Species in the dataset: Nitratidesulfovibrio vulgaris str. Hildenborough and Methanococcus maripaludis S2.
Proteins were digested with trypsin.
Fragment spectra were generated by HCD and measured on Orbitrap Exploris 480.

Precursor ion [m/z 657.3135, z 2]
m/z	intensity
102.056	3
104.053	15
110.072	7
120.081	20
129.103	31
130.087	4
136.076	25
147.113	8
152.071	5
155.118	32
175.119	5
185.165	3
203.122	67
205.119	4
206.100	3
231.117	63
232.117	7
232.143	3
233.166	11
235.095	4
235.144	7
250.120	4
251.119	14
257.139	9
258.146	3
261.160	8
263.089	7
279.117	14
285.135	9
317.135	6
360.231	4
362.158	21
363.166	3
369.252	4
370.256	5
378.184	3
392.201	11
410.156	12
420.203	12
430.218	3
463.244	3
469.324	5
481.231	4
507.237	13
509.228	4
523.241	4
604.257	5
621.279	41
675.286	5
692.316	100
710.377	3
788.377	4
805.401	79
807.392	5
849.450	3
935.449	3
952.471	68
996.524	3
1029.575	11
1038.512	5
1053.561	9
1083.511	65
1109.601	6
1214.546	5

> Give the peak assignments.
y7 692.316
y8 805.401
y9 952.471
a2 203.122
y10 1083.511
b2 231.117
y6 621.279
b3 362.158
Imm-F 120.081
Imm-M 104.053
internal-MF 279.117
y5 507.237
y4 420.203
internal-MMF 410.156
internal-FL-CO 233.166
internal-MFL 392.201
internal-FL 261.160
internal-MM 263.089
b7 807.392
y7-NH3 675.286
y11 1214.546
y1 175.119
y6-NH3 604.257
y8-NH3 788.377
b4 509.228
a4 481.231
internal-MMFL 523.241
internal-MM-CO 235.095
y2 232.143
y9-NH3 935.449

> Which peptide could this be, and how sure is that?
VMMFLANSGMGR [almost certain, 99%]

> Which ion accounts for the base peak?
The peak at m/z 692.316 is the ion y7, which here means the last 7 residues (ANSGMGR), charge 1+.

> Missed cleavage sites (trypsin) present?
No missed cleavages.